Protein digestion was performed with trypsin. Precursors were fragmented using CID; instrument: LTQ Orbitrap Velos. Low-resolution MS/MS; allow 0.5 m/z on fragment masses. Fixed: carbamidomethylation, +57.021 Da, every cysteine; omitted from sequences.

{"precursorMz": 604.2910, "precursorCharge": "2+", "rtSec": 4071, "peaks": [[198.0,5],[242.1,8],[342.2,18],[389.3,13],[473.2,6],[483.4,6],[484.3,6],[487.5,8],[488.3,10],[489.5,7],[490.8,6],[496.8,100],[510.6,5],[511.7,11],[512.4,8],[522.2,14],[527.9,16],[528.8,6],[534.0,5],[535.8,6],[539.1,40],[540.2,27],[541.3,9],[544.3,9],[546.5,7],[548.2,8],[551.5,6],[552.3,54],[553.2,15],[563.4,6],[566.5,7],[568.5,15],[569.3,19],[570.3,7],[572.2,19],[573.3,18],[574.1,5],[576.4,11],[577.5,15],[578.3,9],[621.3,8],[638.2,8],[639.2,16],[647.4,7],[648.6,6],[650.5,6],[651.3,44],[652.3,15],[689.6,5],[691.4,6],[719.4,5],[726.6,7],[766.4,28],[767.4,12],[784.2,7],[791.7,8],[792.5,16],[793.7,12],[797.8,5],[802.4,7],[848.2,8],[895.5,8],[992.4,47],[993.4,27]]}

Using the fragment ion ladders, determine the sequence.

Precursor (2+) at m/z 604.2910: neutral mass 1206.567 Da.

Stepping through the y ions from the C-terminus, beginning from water plus a proton (19.018):
y ion 242.1: +223.1 = residues left unassigned
y ion 389.3: +147.2 = F
y ion 552.3: +163.0 = Y
y ion 651.3: +99.0 = V
y ion 766.4: +115.1 = D
y ion 895.5: +129.1 = E
y ion 992.4: +96.9 = P
Subtract the last y ion from the whole peptide (MH+): 215.2 = a gap (could be K/Q + S, or N + T, in either order)

Combined: <215.2>PEDVYF<223.1>. These steps give only the mass of each gap.

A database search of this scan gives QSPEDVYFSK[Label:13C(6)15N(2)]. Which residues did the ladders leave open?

- QS: calculated 215.091, observed 215.2
- SK[Label:13C(6)15N(2)]: calculated 223.141, observed 223.1
The peptide's calculated mass is 1206.565 Da.

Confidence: firm
Peak assignments: b2-H2O (198.0) | y2 (242.1) | y3 (389.3) | y8(2+) (496.8) | b5-H2O (539.1) | y4 (552.3) | y4 iso1 (553.2) | b6-H2O (638.2) | b6-NH3 (639.2) | y5 (651.3) | y5 iso1 (652.3) | y6 (766.4) | y6 iso1 (767.4) | b7-NH3 (802.4) | y7 (895.5) | y8 (992.4) | y8 iso1 (993.4)